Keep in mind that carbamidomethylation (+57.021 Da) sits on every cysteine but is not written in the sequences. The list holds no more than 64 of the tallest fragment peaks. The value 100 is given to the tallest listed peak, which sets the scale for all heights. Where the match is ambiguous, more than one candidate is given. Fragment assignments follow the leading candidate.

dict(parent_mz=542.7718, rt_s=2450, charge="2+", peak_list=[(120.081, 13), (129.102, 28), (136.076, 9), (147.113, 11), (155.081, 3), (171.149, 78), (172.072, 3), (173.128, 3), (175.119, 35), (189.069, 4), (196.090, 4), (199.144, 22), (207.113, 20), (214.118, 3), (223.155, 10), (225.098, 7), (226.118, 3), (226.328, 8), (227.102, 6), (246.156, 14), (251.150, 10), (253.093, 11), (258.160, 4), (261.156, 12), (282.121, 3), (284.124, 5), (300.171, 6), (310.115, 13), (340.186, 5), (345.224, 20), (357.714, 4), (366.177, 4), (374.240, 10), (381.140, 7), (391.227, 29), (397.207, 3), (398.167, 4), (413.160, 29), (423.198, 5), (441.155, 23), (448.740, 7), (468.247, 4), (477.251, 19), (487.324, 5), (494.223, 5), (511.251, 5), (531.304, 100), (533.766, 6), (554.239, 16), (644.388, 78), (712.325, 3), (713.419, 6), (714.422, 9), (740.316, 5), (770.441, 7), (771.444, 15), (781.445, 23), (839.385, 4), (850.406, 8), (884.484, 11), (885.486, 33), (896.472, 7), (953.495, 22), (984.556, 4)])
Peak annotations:
175.12,y1 +R
246.16,y2 +A
345.22,y3 +V
531.30,y4 +W
644.39,y5 +L
781.45,y6 +H
391.23,y6(2+)
896.47,y7 +D
448.74,y7(2+)
953.50,y8 +G
477.25,y8(2+)
189.07,b2 +MG
441.16,b4 +DH
554.24,b5 +L
740.32,b6 +W
839.39,b7 +V
468.25,y8-H2O(2+)
413.16,a4
712.33,a6
533.77,precursor-H2O(2+)
223.16,HL-CO internal
225.10,DH-CO internal
251.15,HL internal
253.09,DH internal
300.17,LW internal
310.12,GDH internal
366.18,DHL internal
423.20,GDHL internal
Ranking:
- MGDHLWVAR: 99%
Mods: none; Molecular formula: C48H73N15O12S; Share of listed intensity explained: 57%; From protein: Glutamine synthetase (Glul, P09606); Organism: Rattus norvegicus
Probable second peptide in the scan: VVNGPEILNK, 2+, precursor 541.81. Ions: y1 147.11, b2 199.14, y2 261.16, y3 374.24, y4 487.32, y6 713.42, y7 770.44, y8 884.48

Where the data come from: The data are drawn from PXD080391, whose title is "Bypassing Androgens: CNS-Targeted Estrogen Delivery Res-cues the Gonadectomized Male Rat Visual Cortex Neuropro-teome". Sample from Rattus norvegicus. Recorded for this sample: strain: Brown Norway; material: visual cortex. Proteolysis was carried out with trypsin. Instrument used: Orbitrap Exploris 480.